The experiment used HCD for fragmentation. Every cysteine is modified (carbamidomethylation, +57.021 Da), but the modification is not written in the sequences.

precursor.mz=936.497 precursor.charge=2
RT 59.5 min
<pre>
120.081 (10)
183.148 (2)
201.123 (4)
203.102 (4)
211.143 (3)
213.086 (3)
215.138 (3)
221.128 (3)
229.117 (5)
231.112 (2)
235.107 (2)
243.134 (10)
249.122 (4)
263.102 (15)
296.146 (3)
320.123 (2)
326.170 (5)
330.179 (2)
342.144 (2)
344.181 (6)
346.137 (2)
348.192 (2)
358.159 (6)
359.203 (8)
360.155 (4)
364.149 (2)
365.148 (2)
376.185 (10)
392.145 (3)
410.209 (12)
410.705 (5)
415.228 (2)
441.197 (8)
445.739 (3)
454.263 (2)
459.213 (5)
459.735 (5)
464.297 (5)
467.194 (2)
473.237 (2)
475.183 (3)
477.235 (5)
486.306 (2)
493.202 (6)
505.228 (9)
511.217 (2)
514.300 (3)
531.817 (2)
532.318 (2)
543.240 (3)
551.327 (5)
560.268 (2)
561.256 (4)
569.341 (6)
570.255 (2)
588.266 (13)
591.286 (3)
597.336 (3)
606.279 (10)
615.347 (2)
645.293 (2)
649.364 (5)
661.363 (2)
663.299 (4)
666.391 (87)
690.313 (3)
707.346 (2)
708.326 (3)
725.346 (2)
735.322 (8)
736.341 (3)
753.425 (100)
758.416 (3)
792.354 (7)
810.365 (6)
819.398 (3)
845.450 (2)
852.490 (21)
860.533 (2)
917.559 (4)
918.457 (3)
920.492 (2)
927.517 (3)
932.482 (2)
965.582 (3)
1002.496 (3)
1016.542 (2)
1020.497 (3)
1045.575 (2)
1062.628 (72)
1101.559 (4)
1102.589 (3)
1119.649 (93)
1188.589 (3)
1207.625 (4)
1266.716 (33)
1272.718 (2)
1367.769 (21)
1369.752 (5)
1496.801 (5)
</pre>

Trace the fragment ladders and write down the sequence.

The neutral mass of the precursor (m/z 936.497, 2+) is 1870.979 Da.

For the y series, read from the C-terminus and start from water plus a proton (19.018):
y2 203.102: +184.084 = a gap that fits P + S (order open)
y3 359.203: +156.101 = R
y5 569.341: +210.138 = a gap that fits L/I + P (order open)
y6 666.391: +97.050 = P
y7 753.425: +87.034 = S
y8 852.490: +99.065 = V
y9 965.582: +113.092 = L/I
y10 1062.628: +97.046 = P
y11 1119.649: +57.021 = G
y12 1266.716: +147.067 = F
y13 1367.769: +101.053 = T
y14 1496.801: +129.032 = E
Going from the last y ion to the whole peptide (MH+): 375.19 = an unread stretch

From the N-terminus, the b series, with one proton (1.007) as its origin:
b2 263.102: +262.095 = a gap that fits D + F, or M + M (order open)
b3 376.185: +113.083 = L/I
b4 505.228: +129.043 = E
b5 606.279: +101.051 = T
b7 810.365: +204.086 = a gap that fits F + G (order open)
b9 1020.497: +210.132 = a gap that fits L/I + P (order open)

From these steps alone: <262.095>LETFGPLVSP<210.138>R<184.084>. L is written for L/I.

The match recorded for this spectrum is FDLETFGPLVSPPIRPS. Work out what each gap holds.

262.095 = FD (calculated 262.095)
210.138 = PI (calculated 210.137)
184.084 = PS (calculated 184.085)
Its calculated mass is 1870.983 Da, and the precursor gives 1870.979.

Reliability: 0.99
Peak labels:
203.10  y2
359.20  y3
569.34  y5
666.39  y6
753.43  y7
852.49  y8
965.58  y9
1062.63  y10
531.82  y10²⁺
1119.65  y11
1266.72  y12
1367.77  y13
1496.80  y14
263.10  b2
376.19  b3
505.23  b4
606.28  b5
810.37  b7
1020.50  b9
551.33  y5-H2O
649.36  y6-NH3
588.27  b5-H2O
792.35  b7-H2O
1002.50  b9-H2O
1101.56  b10-H2O
1188.59  b11-H2O
235.11  a2
348.19  a3
477.24  a4
183.15  int(PL-CO)
201.12  int(DL-CO)
211.14  int(PL)
215.14  int(LE-CO)
221.13  int(TF-CO)
229.12  int(DL)
231.11  int(TF-H2O)
243.13  int(LE)
249.12  int(TF)
326.17  int(LET-H2O)
344.18  int(LET)
358.16  int(DLE)
464.30  int(PPIR)
120.08  imm(F)
532.32  y10²⁺ M+1